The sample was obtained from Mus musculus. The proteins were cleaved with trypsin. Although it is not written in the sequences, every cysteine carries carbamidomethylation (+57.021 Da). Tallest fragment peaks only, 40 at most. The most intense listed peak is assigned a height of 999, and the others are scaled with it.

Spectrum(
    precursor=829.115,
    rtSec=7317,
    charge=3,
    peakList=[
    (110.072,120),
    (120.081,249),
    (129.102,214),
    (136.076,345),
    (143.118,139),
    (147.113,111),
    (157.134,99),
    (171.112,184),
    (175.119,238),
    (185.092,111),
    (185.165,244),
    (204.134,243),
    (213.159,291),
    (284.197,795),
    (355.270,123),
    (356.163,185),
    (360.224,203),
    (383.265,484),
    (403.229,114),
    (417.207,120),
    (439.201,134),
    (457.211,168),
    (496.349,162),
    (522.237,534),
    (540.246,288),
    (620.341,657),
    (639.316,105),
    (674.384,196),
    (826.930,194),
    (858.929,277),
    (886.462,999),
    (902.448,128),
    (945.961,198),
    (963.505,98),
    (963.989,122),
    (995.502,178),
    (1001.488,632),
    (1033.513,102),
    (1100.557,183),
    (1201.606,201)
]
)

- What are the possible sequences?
  GLIVIVSSPGGLQHM[Oxidation]FNVPYGVGK (confidence 99%)

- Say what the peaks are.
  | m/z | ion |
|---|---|
| 110.072 | immonium H |
| 120.081 | immonium F |
| 129.102 | y(1)-H2O |
| 136.076 | immonium Y |
| 143.118 | a(2) |
| 147.113 | y(1) |
| 171.112 | b(2) |
| 185.092 | int SP |
| 185.165 | int IV-CO |
| 204.134 | y(2) |
| 213.159 | int IV |
| 284.197 | b(3) |
| 355.270 | a(4) |
| 360.224 | y(4) |
| 383.265 | b(4) |
| 496.349 | b(5) |
| 620.341 | y(6) |
| 826.930 | y(16)-CH4SO 2+ |
| 858.929 | y(16) 2+ |
| 902.448 | y(17) 2+ |
| 945.961 | y(18) 2+ |
| 995.502 | y(19) 2+ |

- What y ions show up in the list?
  y1, y2, y4, y6, y16, y17, y18 and y19.

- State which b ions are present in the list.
  b2, b3, b4 and b5.

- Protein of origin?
  Dehydrogenase/reductase SDR family member 1 (Dhrs1, Q99L04), residues 144 to 167.

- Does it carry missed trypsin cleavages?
  No, none.